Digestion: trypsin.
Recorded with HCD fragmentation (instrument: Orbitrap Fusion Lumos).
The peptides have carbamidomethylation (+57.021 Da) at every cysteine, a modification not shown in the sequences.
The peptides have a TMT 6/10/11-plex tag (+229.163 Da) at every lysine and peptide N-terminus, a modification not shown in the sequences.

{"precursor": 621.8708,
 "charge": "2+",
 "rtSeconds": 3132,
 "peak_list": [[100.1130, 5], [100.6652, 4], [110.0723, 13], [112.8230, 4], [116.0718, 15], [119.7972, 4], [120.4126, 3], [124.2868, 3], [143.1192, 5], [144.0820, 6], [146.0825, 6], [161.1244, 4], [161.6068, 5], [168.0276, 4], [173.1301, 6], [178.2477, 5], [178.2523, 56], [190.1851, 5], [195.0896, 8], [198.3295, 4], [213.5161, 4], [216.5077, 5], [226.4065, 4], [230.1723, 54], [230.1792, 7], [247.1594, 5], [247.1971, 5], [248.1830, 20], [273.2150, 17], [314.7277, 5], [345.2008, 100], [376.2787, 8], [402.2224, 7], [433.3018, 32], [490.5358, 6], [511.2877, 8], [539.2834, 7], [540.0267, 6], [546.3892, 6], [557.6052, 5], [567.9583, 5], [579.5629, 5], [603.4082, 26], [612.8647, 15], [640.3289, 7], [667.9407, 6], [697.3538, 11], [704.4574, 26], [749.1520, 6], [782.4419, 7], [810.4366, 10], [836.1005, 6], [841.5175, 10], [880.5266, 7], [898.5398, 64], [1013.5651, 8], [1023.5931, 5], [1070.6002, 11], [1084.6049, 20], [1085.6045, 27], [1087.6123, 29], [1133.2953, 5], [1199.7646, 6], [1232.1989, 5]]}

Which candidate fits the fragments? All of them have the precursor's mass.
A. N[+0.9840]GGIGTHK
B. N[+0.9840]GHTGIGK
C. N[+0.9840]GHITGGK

Option B.

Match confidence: almost certain
Fragment assignments:
376.2787: y1 +K
433.3018: y2 +G
546.3892: y3 +I
603.4082: y4 +G
704.4574: y5 +T
841.5175: y6 +H
898.5398: y7 +G
345.2008: b1 +N[+0.9840]
402.2224: b2 +G
539.2834: b3 +H
640.3289: b4 +T
697.3538: b5 +G
810.4366: b6 +I
880.5266: y7-H2O
511.2877: a3
782.4419: a6
612.8647: prec-H2O++
195.0896: internal GH
110.0723: imm H
230.1723: cleaved tag